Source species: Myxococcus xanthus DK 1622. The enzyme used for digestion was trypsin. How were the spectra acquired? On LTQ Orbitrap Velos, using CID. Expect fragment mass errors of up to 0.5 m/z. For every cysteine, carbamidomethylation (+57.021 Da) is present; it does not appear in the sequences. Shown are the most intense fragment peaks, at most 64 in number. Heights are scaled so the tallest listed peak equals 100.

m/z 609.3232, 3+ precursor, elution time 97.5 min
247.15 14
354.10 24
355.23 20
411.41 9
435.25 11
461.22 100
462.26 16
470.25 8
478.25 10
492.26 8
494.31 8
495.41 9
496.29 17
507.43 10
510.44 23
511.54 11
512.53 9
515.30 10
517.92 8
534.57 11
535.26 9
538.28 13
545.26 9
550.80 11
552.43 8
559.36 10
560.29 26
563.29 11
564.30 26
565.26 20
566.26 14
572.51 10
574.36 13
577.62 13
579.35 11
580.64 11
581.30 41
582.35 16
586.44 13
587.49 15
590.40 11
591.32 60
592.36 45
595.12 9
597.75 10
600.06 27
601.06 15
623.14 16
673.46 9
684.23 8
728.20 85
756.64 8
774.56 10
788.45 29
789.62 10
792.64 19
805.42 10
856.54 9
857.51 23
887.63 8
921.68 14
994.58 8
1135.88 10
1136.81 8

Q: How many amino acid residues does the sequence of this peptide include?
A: It has 17 residues.

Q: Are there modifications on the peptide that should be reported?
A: Nope.

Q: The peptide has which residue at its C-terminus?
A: H = histidine.

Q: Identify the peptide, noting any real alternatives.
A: QGADPLPLFVDLVPHAH [0.99]

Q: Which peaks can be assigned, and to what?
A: 461.22 y4, 728.20 y13++, 788.45 y7, 560.29 y5, 564.30 b6-H2O, 623.14 y11++, 462.26 y4 M+1, 577.62 b11++, 574.36 y10++, 789.62 y7 M+1, 673.46 y6, 887.63 y8, 517.92 y9++, 470.25 b9++

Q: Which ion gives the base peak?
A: The peak at m/z 461.22 is assigned to y4, which represents the last 4 residues (PHAH), charge 1+.

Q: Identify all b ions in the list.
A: b9 and b11.

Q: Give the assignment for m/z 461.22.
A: m/z 461.22: y4, the last 4 residues (PHAH), charge 1+.